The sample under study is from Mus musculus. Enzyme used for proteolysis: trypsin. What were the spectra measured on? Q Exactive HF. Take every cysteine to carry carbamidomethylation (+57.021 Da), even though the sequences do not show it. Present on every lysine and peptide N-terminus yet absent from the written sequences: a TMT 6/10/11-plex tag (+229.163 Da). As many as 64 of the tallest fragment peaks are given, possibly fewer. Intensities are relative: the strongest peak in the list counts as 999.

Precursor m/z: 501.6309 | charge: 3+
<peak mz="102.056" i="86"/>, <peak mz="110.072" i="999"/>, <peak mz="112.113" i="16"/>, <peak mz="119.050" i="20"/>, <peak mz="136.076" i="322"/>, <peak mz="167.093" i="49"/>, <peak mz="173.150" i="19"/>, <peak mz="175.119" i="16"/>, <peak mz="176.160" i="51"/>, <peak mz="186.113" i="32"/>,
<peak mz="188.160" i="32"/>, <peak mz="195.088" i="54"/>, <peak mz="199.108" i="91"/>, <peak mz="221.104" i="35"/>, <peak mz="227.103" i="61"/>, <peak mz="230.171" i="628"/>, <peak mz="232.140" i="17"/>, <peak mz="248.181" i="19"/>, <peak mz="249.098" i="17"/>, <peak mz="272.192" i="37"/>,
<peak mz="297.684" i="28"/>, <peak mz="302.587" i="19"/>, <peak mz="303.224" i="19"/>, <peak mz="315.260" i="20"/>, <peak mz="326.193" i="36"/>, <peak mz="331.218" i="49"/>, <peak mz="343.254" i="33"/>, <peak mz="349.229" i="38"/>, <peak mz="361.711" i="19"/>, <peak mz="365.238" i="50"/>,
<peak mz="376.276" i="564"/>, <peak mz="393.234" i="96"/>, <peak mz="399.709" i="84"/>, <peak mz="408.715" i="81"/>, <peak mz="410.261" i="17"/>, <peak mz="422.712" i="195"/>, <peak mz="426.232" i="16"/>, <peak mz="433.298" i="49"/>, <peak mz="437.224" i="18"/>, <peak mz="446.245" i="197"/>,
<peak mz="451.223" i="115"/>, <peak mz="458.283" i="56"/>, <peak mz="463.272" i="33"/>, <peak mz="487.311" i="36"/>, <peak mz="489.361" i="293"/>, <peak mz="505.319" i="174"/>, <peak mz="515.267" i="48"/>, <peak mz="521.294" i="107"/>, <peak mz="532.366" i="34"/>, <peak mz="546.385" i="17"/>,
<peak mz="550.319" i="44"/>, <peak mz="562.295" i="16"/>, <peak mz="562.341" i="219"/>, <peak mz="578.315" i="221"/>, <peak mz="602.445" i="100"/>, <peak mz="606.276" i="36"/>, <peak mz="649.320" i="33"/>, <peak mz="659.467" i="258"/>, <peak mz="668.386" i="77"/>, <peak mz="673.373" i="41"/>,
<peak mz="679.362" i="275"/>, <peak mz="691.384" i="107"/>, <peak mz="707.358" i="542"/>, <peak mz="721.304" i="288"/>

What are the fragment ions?
y1	376.276
y2	489.361
y3	602.445
y4	659.467
b1	393.234
b2	521.294
b3	578.315
b4	707.358
b5^2	422.712
b6^2	451.223
a1	365.238
a3	550.319
a4	679.362
int(HG-28)	167.093
int(HG)	195.088
imm(E)	102.056
imm(H)	110.072
imm(Y)	136.076
tag ion	230.171

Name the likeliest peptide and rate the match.
YQGEHGLLK - almost certain, 99%

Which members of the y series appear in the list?
y1, y2, y3 and y4.